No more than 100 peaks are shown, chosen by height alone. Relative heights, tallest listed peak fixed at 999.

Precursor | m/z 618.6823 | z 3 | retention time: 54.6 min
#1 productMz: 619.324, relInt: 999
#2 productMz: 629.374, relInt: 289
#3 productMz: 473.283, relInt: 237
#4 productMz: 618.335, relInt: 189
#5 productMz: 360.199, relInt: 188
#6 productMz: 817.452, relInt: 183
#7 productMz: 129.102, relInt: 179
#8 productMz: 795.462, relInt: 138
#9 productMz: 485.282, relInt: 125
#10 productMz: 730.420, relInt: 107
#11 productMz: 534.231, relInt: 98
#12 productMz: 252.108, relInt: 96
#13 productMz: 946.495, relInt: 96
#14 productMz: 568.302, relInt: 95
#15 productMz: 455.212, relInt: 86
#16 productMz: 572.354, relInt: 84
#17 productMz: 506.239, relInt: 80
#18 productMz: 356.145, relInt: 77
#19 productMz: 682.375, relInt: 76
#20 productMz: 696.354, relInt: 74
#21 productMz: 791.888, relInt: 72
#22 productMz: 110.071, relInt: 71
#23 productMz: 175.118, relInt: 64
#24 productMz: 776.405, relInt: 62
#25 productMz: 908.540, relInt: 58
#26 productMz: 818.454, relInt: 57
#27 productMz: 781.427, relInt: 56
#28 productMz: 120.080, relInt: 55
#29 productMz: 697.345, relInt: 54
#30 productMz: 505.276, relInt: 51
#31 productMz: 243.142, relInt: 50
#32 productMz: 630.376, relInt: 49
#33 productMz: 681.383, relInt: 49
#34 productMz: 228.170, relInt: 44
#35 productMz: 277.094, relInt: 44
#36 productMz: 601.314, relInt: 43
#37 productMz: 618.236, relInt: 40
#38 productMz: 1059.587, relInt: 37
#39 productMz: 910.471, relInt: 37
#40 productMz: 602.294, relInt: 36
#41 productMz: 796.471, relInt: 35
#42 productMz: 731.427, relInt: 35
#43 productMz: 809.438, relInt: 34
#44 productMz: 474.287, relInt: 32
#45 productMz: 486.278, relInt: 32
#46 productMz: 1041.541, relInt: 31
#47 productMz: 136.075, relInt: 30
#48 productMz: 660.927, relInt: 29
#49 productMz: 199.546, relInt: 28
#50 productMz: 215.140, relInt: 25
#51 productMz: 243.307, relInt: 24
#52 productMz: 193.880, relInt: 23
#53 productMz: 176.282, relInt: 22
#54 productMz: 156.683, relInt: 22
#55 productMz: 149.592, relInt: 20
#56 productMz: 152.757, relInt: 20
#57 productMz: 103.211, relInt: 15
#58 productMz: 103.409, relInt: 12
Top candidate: VKPEEVLIESTGVIGQR (99%)
Modifications: none
Precursor mass error: -0.4 ppm
Share of listed intensity explained: 40%
Bonds covered: 11 of 16
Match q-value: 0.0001
Precursor neutral mass: 1853.025 Da
Residues the ladder does not order: V1-K2, P3-V6, G15-Q16
Marked peaks:
629.374 y6+
473.283 y4+
360.199 y3+
817.452 y8+
795.462 b7+
730.420 y7+
946.495 y9+
455.212 int PEEV
572.354 y5+
356.145 int PEE
682.375 b6+
175.118 y1+
908.540 b8+
818.454 y8+ isotope
630.376 y6+ isotope
681.383 int PEEVLI
228.170 b2+
1059.587 y10+
796.471 b7+ isotope
731.427 y7+ isotope
474.287 y4+ isotope

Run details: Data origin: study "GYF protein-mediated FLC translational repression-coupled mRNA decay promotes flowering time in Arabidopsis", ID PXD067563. Sample from Arabidopsis thaliana. Recorded for this sample: material: seedlings; time: 1 week old; genotype: wild type; treatment: GFP-Trap pull-down; extract: GFP-Trap immunoprecipitate, on-bead digest. The digesting enzyme was trypsin. How were the spectra acquired? On Orbitrap Eclipse, using HCD.